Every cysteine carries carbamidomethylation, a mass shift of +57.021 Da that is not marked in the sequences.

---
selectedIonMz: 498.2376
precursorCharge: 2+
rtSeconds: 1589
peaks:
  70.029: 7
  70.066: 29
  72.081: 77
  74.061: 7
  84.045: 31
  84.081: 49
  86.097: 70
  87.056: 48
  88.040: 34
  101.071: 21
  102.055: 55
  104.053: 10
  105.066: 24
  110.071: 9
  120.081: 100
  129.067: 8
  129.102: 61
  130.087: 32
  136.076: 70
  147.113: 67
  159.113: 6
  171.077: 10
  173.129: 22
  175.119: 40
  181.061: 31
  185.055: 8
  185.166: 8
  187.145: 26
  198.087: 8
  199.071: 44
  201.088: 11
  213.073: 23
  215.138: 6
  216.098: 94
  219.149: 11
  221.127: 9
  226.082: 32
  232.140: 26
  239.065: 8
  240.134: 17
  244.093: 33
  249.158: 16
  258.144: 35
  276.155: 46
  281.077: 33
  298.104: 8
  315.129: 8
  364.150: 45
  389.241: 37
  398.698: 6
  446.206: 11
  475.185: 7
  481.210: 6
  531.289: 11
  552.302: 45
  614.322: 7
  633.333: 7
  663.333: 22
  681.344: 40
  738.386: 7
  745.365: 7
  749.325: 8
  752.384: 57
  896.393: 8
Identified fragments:
E-H2O immonium	84.045
K-NH3 immonium	84.081
L/I immonium	86.097
a1	87.056
E immonium	102.055
y1-H2O	129.102
y1-NH3	130.087
Y immonium	136.076
y1	147.113
internal EA	201.088
a2	216.098
b2-H2O	226.082
b2	244.093
y2-H2O	258.144
y2	276.155
b3-NH3	298.104
b3	315.129
internal AEY	364.150
y3	389.241
y4	552.302
y5-H2O	663.333
y5	681.344
y6	752.384
Proposed sequence: NEAEYIEK (very strong, 99%)
PTMs: none
Formula: C43H66N10O17
Calculated monoisotopic mass: 994.4607 Da
Precursor error: -0.1 ppm
Bond coverage: 6 of 7
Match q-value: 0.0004
Source protein: Acetyl-coenzyme A carboxylase carboxyl transferase subunit beta domain-containing protein (DPMN_132503, A0A9D4FW99)
Organism: Dreissena polymorpha
Neutral mass: 994.461 Da
Order not shown by the fragments: N1-E2

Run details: Origin (species): Dreissena polymorpha. The proteins underwent trypsin digestion. Spectrometer: Q Exactive.